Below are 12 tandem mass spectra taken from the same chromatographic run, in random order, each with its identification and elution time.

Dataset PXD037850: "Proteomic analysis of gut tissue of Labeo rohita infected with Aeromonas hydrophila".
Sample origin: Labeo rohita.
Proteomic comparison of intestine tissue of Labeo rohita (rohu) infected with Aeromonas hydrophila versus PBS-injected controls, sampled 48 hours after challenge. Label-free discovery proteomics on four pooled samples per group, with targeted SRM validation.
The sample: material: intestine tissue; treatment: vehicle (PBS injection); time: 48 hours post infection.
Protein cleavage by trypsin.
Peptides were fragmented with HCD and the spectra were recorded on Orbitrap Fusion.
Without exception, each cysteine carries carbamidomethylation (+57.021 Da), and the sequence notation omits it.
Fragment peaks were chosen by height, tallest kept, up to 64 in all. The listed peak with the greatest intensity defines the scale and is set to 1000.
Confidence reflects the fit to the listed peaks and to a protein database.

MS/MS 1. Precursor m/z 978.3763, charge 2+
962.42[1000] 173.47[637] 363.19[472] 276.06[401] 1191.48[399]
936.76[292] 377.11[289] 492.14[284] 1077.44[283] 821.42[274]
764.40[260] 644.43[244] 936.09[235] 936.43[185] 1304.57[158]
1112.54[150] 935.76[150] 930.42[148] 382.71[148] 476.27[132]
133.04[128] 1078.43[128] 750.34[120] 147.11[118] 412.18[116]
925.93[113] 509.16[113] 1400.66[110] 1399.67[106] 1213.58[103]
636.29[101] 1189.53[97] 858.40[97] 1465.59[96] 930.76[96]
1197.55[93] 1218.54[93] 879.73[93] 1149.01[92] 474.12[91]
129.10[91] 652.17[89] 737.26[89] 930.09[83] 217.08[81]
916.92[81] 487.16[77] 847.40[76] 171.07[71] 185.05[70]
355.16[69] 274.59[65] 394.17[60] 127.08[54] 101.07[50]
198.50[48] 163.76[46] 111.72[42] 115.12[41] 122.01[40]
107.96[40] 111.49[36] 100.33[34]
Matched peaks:
mz,ion
147.11,y1
363.19,y3
476.27,y4
636.29,y5
750.34,y6
962.42,y8
1077.44,y9
1191.48,y10
1304.57,y11
276.06,b2
377.11,b3
492.14,b4
652.17,b5
129.10,y1-18
474.12,b4-18
133.04,a1
217.08,internal DT
487.16,internal PDNC
Best match: CDTDCLNDPDNCISEK
How sure: very strong
Also possible: nothing close
Eluted at 46.5 min

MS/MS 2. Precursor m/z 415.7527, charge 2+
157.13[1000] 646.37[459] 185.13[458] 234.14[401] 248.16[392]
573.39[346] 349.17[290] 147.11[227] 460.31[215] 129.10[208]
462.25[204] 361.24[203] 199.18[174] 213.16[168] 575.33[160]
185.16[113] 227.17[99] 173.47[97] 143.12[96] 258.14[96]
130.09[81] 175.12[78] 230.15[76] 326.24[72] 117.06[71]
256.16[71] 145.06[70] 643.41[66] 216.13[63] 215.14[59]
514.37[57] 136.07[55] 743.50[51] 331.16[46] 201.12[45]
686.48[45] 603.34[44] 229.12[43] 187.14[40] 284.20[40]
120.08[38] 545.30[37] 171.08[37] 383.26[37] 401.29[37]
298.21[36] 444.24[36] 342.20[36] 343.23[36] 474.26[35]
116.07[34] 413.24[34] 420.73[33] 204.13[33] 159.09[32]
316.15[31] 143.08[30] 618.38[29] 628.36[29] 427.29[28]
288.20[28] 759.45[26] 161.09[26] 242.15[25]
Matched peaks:
mz,ion
147.11,y1
234.14,y2
349.17,y3
462.25,y4
575.33,y5
646.37,y6
759.45,y7
185.13,b2
256.16,b3
129.10,y1-18
130.09,y1-17
216.13,y2-18
331.16,y3-18
444.24,y4-18
628.36,y6-18
157.13,a2
199.18,internal LI-28
201.12,internal ID-28
227.17,internal LI
229.12,internal ID
298.21,internal LAL
316.15,internal IDS
342.20,internal LID
413.24,internal ALID
Best match: ALALIDSK
How sure: very strong
Also possible: nothing close
Probably co-isolated: SGIIVITK [z=2] - b2 145.06, y2 248.16, b3 258.14, y3 361.24, y4 460.31, y5 573.39, y6 686.48, y7 743.50
Eluted at 46.9 min

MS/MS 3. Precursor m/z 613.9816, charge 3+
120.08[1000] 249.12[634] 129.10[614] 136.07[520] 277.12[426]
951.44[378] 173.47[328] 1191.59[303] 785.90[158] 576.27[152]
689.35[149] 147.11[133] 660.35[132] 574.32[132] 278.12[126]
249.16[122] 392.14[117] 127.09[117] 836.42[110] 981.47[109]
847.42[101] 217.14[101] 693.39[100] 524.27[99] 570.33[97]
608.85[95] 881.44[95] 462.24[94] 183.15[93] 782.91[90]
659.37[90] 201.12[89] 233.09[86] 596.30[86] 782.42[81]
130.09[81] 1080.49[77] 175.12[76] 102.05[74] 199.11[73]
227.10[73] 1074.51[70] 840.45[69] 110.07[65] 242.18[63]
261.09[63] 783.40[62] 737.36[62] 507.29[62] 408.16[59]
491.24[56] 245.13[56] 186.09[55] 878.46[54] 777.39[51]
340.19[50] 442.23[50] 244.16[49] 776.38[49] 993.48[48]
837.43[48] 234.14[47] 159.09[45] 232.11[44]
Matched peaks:
mz,ion
147.11,y1
507.29,y4
693.39,y6
878.46,y8
993.48,y9
1191.59,y11
596.30,y11^2+
660.35,y12^2+
782.42,y14^2+
277.12,b2
408.16,b3
847.42,b7
129.10,y1-18
130.09,y1-17
249.12,a2
442.23,internal KPTD
102.05,E immonium
120.08,F immonium
Best match: FEMIKPTDNASVNFVK
How sure: very strong
Also possible: nothing close
Eluted at 63.5 min

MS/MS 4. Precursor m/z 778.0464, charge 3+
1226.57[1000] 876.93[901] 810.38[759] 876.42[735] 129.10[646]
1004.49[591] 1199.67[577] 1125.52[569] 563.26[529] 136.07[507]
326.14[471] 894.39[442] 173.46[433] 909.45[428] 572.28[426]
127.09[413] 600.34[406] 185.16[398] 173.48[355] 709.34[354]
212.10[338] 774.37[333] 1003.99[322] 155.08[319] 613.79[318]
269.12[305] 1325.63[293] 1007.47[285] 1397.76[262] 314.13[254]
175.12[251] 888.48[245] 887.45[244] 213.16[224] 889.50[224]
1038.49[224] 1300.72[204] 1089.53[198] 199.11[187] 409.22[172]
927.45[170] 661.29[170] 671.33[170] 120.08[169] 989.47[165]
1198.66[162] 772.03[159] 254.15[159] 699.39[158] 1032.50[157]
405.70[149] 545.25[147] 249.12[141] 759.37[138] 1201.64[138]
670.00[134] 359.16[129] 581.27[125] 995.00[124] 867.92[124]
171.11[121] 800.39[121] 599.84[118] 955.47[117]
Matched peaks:
mz,ion
175.12,y1
409.22,y3
572.28,y4
709.34,y5
810.38,y6
405.70,y6^2+
909.45,y7
1038.49,y8
1125.52,y9
1226.57,y10
613.79,y10^2+
1325.63,y11
876.42,y15^2+
955.47,y17^2+
1003.99,y18^2+
1032.50,y19^2+
1089.53,y21^2+
155.08,b2
212.10,b3
269.12,b4
326.14,b5
581.27,b8
894.39,b11
1007.47,b12
867.92,y15-17^2+
563.26,b8-18
989.47,b12-18
127.09,a2
772.03,precursor-18^3+
171.11,internal TP-28
185.16,internal LV-28
199.11,internal TP
213.16,internal LV
314.13,internal PTD
120.08,F immonium
136.07,Y immonium
876.93,y15^2+ isotope
1004.49,y18^2+ isotope
Best match: GPGGGPGTPTDLVTSEVTHYSFR
How sure: very strong
Also possible: nothing close
Eluted at 73.3 min

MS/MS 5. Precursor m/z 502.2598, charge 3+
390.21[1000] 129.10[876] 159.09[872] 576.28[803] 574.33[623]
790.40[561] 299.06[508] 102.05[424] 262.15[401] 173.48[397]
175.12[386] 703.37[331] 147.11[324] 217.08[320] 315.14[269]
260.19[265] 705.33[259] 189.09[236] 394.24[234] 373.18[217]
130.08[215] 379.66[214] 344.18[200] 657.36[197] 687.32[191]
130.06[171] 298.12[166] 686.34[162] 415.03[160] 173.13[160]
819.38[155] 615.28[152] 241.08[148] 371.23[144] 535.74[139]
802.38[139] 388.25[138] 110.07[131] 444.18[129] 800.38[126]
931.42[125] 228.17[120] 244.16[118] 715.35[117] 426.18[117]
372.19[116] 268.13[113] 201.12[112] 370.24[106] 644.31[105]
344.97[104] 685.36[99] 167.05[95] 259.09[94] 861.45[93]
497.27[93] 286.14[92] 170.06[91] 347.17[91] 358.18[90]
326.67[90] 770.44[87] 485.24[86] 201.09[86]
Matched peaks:
mz,ion
147.11,y1
260.19,y2
388.25,y3
574.33,y4
703.37,y5
790.40,y6
861.45,y7
129.10,b2^2+
644.31,b5
715.35,b6
358.18,b6^2+
802.38,b7
931.42,b8
130.08,y1-17
370.24,y3-18
371.23,y3-17
685.36,y5-18
686.34,y5-17
497.27,b4-18
426.18,internal EWQ-18
444.18,internal EWQ
102.05,E immonium
159.09,W immonium
Best match: KKEEEASEWQIK
How sure: very strong
Also possible: nothing close
Eluted at 27.7 min

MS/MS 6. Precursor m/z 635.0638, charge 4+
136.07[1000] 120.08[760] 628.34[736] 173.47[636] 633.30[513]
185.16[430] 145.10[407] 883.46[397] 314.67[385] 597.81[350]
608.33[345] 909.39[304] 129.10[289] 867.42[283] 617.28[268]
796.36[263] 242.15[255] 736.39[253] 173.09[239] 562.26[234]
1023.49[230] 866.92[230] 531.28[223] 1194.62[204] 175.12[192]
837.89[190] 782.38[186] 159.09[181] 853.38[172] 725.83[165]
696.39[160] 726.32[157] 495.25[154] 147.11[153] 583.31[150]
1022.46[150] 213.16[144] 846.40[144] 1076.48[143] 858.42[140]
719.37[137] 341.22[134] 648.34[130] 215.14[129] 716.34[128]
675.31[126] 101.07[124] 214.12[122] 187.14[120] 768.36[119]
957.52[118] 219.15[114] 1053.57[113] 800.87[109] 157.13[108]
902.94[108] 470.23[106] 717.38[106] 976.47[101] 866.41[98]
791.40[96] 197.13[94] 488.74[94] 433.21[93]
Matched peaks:
mz,ion
147.11,y1
470.23,y4
583.31,y5
696.39,y6
1194.62,y10
597.81,y10^2+
648.34,y11^2+
433.21,b3
562.26,b4
633.30,b5
796.36,b6
853.38,b7
129.10,y1-18
768.36,a6
846.40,precursor^3+
101.07,Q immonium
120.08,F immonium
136.07,Y immonium
Best match: RFEEAYGNQFTPCQLLLDHAK
How sure: very strong
Also possible: nothing close
Probably co-isolated: TADTGKDYGIFQINSFK [z=3] - b2 173.09, y4 495.25, y5 608.33, y6 736.39, y7 883.46, b9 909.39, y9 1053.57
Eluted at 69.4 min

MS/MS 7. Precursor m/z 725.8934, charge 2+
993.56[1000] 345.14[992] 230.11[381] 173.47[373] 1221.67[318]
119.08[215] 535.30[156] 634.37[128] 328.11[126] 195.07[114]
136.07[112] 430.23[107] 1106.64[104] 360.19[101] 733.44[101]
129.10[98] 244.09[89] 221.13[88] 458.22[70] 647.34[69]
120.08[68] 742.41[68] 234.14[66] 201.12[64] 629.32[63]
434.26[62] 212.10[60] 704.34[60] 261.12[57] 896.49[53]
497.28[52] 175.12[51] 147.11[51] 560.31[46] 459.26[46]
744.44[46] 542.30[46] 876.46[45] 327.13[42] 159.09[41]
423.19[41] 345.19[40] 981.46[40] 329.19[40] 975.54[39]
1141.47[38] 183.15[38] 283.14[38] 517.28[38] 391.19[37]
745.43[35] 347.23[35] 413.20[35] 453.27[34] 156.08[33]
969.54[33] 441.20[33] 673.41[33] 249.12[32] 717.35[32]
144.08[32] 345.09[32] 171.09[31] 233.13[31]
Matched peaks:
mz,ion
147.11,y1
234.14,y2
347.23,y3
434.26,y4
535.30,y5
634.37,y6
733.44,y7
896.49,y8
993.56,y9
497.28,y9^2+
1106.64,y10
1221.67,y11
230.11,b2
345.14,b3
458.22,b4
129.10,y1-18
975.54,y9-18
212.10,b2-18
327.13,b3-18
328.11,b3-17
441.20,b4-17
430.23,a4
201.12,internal VT
233.13,internal PY-28
244.09,internal QD
261.12,internal PY
360.19,internal PYV
459.26,internal PYVV
647.34,internal PYVVTS
136.07,Y immonium
Best match: TQDLPYVVTSISK
How sure: very strong
Also possible: nothing close
Eluted at 67.5 min

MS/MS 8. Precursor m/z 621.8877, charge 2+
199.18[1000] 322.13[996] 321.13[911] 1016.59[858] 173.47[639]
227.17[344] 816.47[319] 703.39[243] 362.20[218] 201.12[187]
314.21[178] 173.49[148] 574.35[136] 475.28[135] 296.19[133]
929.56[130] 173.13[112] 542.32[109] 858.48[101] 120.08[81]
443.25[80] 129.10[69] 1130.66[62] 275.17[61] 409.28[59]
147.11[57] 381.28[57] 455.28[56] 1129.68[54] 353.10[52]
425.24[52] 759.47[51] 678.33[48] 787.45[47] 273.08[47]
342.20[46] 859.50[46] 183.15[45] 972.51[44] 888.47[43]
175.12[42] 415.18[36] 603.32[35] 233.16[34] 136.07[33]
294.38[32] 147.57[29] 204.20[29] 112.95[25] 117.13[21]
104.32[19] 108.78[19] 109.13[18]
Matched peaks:
mz,ion
147.11,y1
275.17,y2
362.20,y3
475.28,y4
574.35,y5
703.39,y6
816.47,y7
929.56,y8
1016.59,y9
1129.68,y10
227.17,b2
314.21,b3
129.10,y1-18
296.19,b3-18
409.28,b4-18
199.18,a2
173.13,internal IS-28
201.12,internal IS
342.20,internal LEV
455.28,internal LLEV
Best match: LISLLEVLSQK
How sure: very strong
Also possible: nothing close
Eluted at 93.6 min

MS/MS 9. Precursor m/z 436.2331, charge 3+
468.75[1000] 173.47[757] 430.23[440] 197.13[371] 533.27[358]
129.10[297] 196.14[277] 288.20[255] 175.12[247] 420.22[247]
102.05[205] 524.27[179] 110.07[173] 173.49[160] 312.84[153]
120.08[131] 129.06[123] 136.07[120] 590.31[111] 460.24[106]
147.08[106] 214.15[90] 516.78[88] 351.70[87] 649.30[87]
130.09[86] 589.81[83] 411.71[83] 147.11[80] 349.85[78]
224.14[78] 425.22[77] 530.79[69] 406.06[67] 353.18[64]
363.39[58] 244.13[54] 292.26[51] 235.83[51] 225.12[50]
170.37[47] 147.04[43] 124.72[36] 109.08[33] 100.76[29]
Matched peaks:
mz,ion
175.12,y1
288.20,y2
351.70,y5^2+
420.22,y6^2+
468.75,y7^2+
312.84,y7^3+
533.27,y8^2+
589.81,y9^2+
411.71,y6-17^2+
460.24,y7-17^2+
524.27,y8-18^2+
224.14,b2-18
225.12,b2-17
353.18,b3-18
214.15,a2
430.23,precursor-18^3+
649.30,internal PHREE
102.05,E immonium
110.07,H immonium
590.31,y9^2+ isotope
Best match: QIEPHREELR
How sure: very strong
Also possible: nothing close
Eluted at 20.0 min

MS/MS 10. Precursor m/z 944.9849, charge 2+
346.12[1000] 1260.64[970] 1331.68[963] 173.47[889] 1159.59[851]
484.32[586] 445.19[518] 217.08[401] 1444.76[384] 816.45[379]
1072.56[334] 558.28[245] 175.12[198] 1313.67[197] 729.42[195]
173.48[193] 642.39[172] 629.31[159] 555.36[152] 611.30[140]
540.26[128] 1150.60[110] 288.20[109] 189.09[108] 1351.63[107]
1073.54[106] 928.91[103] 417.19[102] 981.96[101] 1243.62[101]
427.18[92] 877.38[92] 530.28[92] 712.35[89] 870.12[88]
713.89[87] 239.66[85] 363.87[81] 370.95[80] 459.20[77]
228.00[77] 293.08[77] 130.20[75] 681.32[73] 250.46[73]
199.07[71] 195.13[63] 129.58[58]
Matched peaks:
mz,ion
175.12,y1
288.20,y2
484.32,y4
555.36,y5
642.39,y6
729.42,y7
816.45,y8
1072.56,y10
1159.59,y11
1260.64,y12
1331.68,y13
1444.76,y14
217.08,b2
346.12,b3
445.19,b4
558.28,b5
629.31,b6
1243.62,y12-17
1313.67,y13-18
713.89,y14-18^2+
199.07,b2-18
427.18,b4-18
540.26,b5-18
611.30,b6-18
712.35,b7-18
189.09,a2
417.19,a4
530.28,a5
Best match: SEEVLATSQQSSSAPVLR
How sure: very strong
Also possible: nothing close
Eluted at 52.3 min

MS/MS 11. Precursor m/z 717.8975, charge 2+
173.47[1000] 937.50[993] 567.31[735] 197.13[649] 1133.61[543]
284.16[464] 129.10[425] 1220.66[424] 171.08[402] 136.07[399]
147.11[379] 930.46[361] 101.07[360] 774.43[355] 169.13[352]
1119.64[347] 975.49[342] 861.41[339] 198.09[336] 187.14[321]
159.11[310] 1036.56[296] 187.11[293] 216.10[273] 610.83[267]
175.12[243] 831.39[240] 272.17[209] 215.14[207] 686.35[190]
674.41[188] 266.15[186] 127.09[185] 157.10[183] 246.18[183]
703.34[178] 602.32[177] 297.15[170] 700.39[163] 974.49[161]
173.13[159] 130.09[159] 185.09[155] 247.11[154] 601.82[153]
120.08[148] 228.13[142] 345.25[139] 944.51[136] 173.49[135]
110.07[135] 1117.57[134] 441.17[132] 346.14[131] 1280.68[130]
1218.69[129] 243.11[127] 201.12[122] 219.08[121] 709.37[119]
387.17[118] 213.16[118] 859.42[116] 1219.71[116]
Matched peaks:
mz,ion
147.11,y1
246.18,y2
345.25,y3
774.43,y7
937.50,y8
1036.56,y9
1133.61,y10
567.31,y10^2+
1220.66,y11
610.83,y11^2+
215.14,b2
129.10,y1-18
130.09,y1-17
601.82,y11-18^2+
602.32,y11-17^2+
197.13,b2-18
284.16,b3-18
859.42,b8-17
187.14,a2
709.37,precursor-17^2+
157.10,internal SP-28
185.09,internal SP
198.09,internal NT-18
216.10,internal NT
136.07,Y immonium
Best match: ITSPVYNTDVVVK
How sure: very strong
Also possible: nothing close
Eluted at 56.4 min

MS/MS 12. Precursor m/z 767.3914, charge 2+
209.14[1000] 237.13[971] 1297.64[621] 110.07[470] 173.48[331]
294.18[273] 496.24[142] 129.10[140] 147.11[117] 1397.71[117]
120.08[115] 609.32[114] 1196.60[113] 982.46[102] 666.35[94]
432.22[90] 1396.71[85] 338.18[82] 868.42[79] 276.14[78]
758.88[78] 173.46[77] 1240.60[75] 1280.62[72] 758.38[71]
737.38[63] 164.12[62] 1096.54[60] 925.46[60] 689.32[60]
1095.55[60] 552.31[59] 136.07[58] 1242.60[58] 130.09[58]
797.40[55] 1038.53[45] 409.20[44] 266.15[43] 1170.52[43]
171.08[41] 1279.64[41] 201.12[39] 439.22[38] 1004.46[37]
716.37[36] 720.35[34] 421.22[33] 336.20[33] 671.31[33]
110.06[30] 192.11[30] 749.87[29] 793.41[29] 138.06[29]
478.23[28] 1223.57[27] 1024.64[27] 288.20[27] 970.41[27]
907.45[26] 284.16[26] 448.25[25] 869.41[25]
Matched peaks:
mz,ion
147.11,y1
294.18,y2
409.20,y3
496.24,y4
609.32,y5
737.38,y6
868.42,y7
982.46,y8
1095.55,y9
1196.60,y10
1297.64,y11
1396.71,y12
237.13,b2
338.18,b3
439.22,b4
552.31,b5
666.35,b6
797.40,b7
925.46,b8
1038.53,b9
1240.60,b11
129.10,y1-18
130.09,y1-17
478.23,y4-18
720.35,y6-17
1279.64,y11-18
1280.62,y11-17
421.22,b4-18
907.45,b8-18
1223.57,b11-17
209.14,a2
758.38,precursor-18^2+
758.88,precursor-17^2+
201.12,internal VT
110.07,H immonium
120.08,F immonium
1397.71,y12 isotope
Best match: HVTTLNMQLSDFK
How sure: very strong
Also possible: nothing close
Eluted at 58.3 min